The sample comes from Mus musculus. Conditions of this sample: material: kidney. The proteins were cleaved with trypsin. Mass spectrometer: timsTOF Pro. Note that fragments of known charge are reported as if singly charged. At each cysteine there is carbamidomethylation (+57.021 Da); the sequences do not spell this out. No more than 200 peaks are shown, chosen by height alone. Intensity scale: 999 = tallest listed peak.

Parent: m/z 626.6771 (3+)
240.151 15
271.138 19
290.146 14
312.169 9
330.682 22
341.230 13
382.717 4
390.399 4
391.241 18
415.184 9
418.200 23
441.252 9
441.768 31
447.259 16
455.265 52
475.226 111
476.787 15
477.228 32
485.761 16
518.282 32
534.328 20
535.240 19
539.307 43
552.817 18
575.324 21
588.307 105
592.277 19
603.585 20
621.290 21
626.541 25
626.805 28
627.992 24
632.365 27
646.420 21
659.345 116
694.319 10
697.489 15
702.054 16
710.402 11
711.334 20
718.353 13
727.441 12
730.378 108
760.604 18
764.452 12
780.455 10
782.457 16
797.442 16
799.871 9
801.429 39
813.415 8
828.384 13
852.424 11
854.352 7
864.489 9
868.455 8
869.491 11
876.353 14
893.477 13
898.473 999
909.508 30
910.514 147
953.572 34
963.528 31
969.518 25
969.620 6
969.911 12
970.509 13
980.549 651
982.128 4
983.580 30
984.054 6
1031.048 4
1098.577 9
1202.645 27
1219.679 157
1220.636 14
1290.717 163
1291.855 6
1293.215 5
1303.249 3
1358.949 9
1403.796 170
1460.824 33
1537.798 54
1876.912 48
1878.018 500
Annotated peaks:
290.146 y_2
341.230 b_3
382.717 b_6-17(2+)
418.200 y_3
455.265 b_7(2+)
475.226 y_4
539.307 b_9(2+)
588.307 y_5
659.345 y_6
730.378 y_7
801.429 y_8
898.473 y_9
909.508 b_7
963.528 b_8-17
969.518 y_10
980.549 b_8
1202.645 b_11-17
1219.679 b_11
1290.717 b_12
1403.796 b_13
1460.824 b_14
1537.798 y_14
1878.018 prec
Best match: AIRPEK(+86.04)QAPAAALGQDR (90%)
PTMs: hydroxyisobutyrylation on K6; Error: -1.3 ppm; Bond coverage: 10 of 16; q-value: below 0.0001; Protein: Emerin (Emd, O08579); Residues: 206-222; Species: Mus musculus; Neutral mass: 1877.009 Da